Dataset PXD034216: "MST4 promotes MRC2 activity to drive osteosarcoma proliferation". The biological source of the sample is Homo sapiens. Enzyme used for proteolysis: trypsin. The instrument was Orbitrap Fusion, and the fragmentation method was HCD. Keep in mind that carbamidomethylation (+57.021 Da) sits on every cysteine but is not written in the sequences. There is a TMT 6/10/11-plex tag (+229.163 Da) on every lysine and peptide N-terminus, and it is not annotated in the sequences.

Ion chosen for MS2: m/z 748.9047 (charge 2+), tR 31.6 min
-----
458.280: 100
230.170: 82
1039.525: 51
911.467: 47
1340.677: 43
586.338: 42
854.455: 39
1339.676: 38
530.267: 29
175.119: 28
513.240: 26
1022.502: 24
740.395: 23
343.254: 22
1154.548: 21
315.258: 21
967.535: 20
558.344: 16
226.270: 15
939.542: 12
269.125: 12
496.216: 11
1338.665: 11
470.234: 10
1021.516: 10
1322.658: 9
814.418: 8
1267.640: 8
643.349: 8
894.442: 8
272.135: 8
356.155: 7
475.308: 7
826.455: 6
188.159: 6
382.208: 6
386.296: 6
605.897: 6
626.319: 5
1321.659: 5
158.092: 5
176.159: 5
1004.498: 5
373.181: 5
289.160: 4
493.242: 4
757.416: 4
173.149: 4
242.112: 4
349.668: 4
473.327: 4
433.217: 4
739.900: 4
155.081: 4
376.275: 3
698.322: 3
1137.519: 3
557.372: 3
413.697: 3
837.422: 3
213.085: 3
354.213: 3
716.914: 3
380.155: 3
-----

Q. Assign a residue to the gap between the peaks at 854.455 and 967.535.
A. Delta = 113.080; match: leucine or isoleucine (L/I) (residue mass 113.084).

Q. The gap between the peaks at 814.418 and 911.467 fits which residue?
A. Spacing 97.049 -> proline (P), residue mass 97.053.

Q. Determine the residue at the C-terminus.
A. It is arginine (R).

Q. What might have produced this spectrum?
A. LDQPGNLPGSNR
Chance of being right: 0.99

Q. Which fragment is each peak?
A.
ion	m/z
y1	175.119
y2	289.160
y4	433.217
y5	530.267
y6	643.349
y8	814.418
y9	911.467
y10	1039.525
y11	1154.548
b1	343.254
b2	458.280
b3	586.338
b6	854.455
b7	967.535
y1-NH3	158.092
y2-NH3	272.135
y5-NH3	513.240
y6-NH3	626.319
y9-NH3	894.442
y10-H2O	1021.516
y10-NH3	1022.502
y11-NH3	1137.519
b6-NH3	837.422
a1	315.258
a3	558.344
a6	826.455
a7	939.542
precursor-H2O(2+)	739.900
precursor-NH3(2+)	740.395
int(PG)	155.081
int(PGS)	242.112
int(PGN)	269.125
int(PGSN)	356.155
int(PGNL)	382.208
tag ion	230.170

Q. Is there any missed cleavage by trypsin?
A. No missed sites.

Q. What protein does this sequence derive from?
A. Proliferation marker protein Ki-67 (MKI67, P46013), residues 1806 to 1817.